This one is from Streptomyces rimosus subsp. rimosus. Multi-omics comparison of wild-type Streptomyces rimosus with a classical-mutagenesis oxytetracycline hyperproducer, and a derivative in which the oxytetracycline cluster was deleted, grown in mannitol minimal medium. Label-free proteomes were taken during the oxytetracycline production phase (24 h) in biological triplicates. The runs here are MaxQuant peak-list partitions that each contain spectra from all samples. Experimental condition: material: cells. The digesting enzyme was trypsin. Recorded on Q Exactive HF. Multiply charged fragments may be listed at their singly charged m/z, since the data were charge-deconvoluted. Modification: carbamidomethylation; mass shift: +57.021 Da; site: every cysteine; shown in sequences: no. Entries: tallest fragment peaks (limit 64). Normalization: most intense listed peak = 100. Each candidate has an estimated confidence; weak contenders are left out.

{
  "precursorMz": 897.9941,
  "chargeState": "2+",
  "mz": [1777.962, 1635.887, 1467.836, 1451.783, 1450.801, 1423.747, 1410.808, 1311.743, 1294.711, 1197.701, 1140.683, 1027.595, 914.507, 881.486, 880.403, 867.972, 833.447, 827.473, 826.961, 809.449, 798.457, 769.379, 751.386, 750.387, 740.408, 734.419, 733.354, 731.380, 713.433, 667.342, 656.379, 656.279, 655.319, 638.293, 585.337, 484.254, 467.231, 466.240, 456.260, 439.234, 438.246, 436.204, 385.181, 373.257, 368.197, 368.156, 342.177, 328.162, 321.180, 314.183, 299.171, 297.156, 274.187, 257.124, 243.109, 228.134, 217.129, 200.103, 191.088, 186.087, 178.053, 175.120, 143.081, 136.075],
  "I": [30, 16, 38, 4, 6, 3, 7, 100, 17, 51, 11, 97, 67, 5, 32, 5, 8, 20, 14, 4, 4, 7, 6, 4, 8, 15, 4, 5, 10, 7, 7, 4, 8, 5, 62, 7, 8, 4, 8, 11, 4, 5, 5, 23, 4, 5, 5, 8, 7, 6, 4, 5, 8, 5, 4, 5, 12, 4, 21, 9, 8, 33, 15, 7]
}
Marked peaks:
  175.120 y1
  274.187 y2
  373.257 y3
  585.337 y5
  713.433 y6
  827.473 y7
  914.507 y8
  1027.595 y9
  1140.683 y10
  1197.701 y11
  1311.743 y12
  656.379 y12²⁺
  1410.808 y13
  1467.836 y14
  734.419 y14²⁺
  798.457 y15²⁺
  826.961 y16²⁺
  143.081 b2
  200.103 b3
  328.162 b4
  385.181 b5
  484.254 b6
  655.319 b8
  881.486 b10
  1294.711 y12-NH3
  1450.801 y14-NH3
  1635.887 y16-NH3
  368.156 b5-NH3
  466.240 b6-H2O
  467.231 b6-NH3
  638.293 b8-NH3
  750.387 b9-H2O
  751.386 b9-NH3
  456.260 a6
  186.087 internal GQ
  243.109 internal GQG
  257.124 internal AGQ
  342.177 internal GQGV
Proposed sequence: AAGQGVNGIISNKPDVVR (very high, 99%)
PTMs: none
Calculated monoisotopic mass: 1793.9748 Da
Precursor error: -0.6 ppm
Bonds covered: 15 of 17
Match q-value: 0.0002
Organism: Streptomyces rimosus
Stretches of unproven order: P14-D15